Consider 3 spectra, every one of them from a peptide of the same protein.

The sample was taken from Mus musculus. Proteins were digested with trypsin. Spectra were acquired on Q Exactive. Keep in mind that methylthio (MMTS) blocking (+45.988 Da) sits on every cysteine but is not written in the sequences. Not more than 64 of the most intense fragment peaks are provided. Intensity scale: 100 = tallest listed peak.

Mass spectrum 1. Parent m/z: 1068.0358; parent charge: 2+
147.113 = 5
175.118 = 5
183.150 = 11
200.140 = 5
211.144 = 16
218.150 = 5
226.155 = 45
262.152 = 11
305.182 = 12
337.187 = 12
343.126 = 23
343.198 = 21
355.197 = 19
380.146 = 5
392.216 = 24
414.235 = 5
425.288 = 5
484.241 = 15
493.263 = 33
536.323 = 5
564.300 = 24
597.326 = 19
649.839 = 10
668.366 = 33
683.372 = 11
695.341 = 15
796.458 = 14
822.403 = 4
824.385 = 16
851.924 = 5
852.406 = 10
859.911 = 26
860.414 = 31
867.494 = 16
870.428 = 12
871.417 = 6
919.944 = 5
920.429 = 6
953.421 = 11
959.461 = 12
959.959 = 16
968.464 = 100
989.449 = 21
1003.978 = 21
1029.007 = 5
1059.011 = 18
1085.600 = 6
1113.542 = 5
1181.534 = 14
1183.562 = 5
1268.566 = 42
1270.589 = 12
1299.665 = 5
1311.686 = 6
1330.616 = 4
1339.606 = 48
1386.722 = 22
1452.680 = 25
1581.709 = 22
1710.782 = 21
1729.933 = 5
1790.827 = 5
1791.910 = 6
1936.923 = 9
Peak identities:
| m/z | ion |
|---|---|
| 147.11 | y1 |
| 200.14 | b2 |
| 218.15 | y2 |
| 226.16 | internal PK |
| 305.18 | y3 |
| 337.19 | internal PKE-H2O |
| 355.20 | internal PKE |
| 392.22 | y4 |
| 425.29 | b4 |
| 484.24 | internal PKEE |
| 493.26 | y5 |
| 536.32 | b5-H2O |
| 564.30 | y6 |
| 597.33 | internal PKEEL |
| 668.37 | internal PKEELA |
| 683.37 | b6 |
| 695.34 | y7 |
| 796.46 | b7 |
| 824.39 | y8 |
| 867.49 | b8 |
| 919.94 | y17^2+ |
| 953.42 | y9 |
| 959.46 | b18^2+ |
| 959.96 | y18-NH3^2+ |
| 968.46 | y18^2+ |
| 1003.98 | y19^2+ |
| 1181.53 | y11 |
| 1268.57 | y12 |
| 1311.69 | b12 |
| 1339.61 | y13 |
| 1452.68 | y14 |
| 1710.78 | y16 |
Proposed peptides:
* KAPKEELASDLEEMATSSAK [0.99]

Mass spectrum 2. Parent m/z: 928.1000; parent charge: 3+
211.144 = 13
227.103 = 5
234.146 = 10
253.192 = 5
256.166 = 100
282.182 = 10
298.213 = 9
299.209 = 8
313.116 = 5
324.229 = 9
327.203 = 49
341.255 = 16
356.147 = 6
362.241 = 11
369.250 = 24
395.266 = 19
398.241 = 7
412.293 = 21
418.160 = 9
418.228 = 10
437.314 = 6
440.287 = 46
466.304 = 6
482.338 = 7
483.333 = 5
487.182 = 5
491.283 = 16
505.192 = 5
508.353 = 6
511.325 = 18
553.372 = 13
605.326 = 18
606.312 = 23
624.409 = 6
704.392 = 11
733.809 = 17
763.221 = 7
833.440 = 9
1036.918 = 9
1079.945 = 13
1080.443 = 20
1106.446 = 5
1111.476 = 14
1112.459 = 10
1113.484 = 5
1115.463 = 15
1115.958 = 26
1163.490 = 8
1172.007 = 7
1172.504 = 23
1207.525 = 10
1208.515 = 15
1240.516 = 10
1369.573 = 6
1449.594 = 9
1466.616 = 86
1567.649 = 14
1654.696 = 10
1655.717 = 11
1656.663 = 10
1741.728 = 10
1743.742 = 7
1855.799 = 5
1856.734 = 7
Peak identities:
| m/z | ion |
|---|---|
| 227.10 | internal PE |
| 234.15 | y2 |
| 256.17 | b3 |
| 298.21 | internal LAL |
| 327.20 | internal AALA |
| 341.26 | a4 |
| 356.15 | internal PEE |
| 362.24 | y3 |
| 369.25 | b4 |
| 412.29 | a5 |
| 418.16 | internal SSEN |
| 440.29 | b5 |
| 491.28 | y4 |
| 553.37 | b6 |
| 605.33 | y5 |
| 624.41 | b7 |
| 704.39 | y6 |
| 733.81 | y12^2+ |
| 833.44 | y7 |
| 1079.95 | y19^2+ |
| 1080.44 | y19^2+ 13C |
| 1111.48 | y9 |
| 1115.46 | y20^2+ |
| 1115.96 | y20^2+ 13C |
| 1163.49 | y21-NH3^2+ |
| 1172.01 | y21^2+ |
| 1207.53 | y22^2+ |
| 1240.52 | y10 |
| 1369.57 | y11 |
| 1449.59 | y12-NH3 |
| 1466.62 | y12 |
| 1654.70 | y14 |
| 1741.73 | y15 |
Proposed peptides:
* LAALALASSENSSTPEECEEVNEKSK [0.99]

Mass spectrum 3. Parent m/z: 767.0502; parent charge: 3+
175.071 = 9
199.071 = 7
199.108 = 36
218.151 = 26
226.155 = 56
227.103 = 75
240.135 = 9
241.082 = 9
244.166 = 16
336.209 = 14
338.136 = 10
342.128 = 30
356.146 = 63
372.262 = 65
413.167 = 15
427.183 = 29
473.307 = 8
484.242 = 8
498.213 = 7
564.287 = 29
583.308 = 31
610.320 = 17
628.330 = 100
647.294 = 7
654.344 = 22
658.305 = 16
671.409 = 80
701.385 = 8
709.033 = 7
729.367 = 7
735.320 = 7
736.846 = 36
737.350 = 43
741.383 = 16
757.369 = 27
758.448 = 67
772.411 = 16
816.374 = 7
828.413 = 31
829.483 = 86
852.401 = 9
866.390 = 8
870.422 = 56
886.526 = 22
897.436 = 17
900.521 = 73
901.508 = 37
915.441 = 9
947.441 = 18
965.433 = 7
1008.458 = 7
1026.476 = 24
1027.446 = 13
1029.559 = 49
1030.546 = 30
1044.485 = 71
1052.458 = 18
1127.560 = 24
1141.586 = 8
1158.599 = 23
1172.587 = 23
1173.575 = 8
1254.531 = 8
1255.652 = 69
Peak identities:
| m/z | ion |
|---|---|
| 175.07 | b2 |
| 199.11 | internal PT |
| 226.16 | internal PK |
| 227.10 | internal EP |
| 336.21 | y6^2+ |
| 338.14 | internal EPE-H2O |
| 356.15 | internal EPE |
| 372.26 | y3 |
| 427.18 | internal PEEA |
| 473.31 | y4 |
| 484.24 | internal PKEE |
| 583.31 | internal PKEEV |
| 628.33 | y12^2+ |
| 654.34 | internal PKEEVA |
| 658.31 | b6 |
| 671.41 | y6 |
| 709.03 | y20^3+ |
| 757.37 | b7 |
| 758.45 | y7 |
| 828.41 | b8 |
| 829.48 | y8 |
| 897.44 | b9-H2O |
| 900.52 | y9 |
| 915.44 | b9 |
| 1026.48 | b10-H2O |
| 1027.45 | b10-NH3 |
| 1029.56 | y10 |
| 1044.49 | b10 |
| 1141.59 | y11-NH3 |
| 1158.60 | y11 |
| 1255.65 | y12 |
Proposed peptides:
* SSPKEEVASEPEEAASPTTPKK [0.98]

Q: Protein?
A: Nucleolar protein 56 (Nop56, Q9D6Z1).

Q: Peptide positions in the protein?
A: LAALALASSENSSTPEECEEVNEKSK (454-479), KAPKEELASDLEEMATSSAK (505-524), SSPKEEVASEPEEAASPTTPKK (528-549).

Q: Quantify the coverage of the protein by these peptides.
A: They account for 68 of the protein's 580 residues (12%).